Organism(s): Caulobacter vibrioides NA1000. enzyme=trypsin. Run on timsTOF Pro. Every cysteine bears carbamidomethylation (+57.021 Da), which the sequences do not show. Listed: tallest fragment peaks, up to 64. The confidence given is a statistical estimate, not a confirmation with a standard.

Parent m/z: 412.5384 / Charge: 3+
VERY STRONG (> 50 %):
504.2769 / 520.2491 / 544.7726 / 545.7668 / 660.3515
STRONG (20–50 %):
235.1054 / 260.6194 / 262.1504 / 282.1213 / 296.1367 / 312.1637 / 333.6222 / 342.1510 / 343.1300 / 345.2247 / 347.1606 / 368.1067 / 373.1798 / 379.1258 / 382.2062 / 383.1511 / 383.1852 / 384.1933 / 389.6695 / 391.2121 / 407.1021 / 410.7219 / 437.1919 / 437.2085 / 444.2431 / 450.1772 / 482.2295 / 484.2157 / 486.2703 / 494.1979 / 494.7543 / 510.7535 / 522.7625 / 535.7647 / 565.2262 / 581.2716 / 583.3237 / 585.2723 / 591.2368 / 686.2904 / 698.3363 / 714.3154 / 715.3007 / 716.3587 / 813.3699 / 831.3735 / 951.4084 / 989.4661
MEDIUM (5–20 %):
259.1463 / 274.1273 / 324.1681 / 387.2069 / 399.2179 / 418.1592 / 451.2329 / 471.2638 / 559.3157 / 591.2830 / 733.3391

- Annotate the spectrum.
  544.7726  y9^2+
504.2769  y4
520.2491  b4
716.3587  y6
831.3735  y7
714.3154  b6-H2O
715.3007  b6-NH3
813.3699  y7-H2O
262.1504  y2
484.2157  int. RDPD
486.2703  y4-H2O
373.1798  int. TRD
698.3363  y6-H2O
535.7647  y9-H2O^2+
387.2069  b3-H2O

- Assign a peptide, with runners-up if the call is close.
  FTRDPDEISR (99%)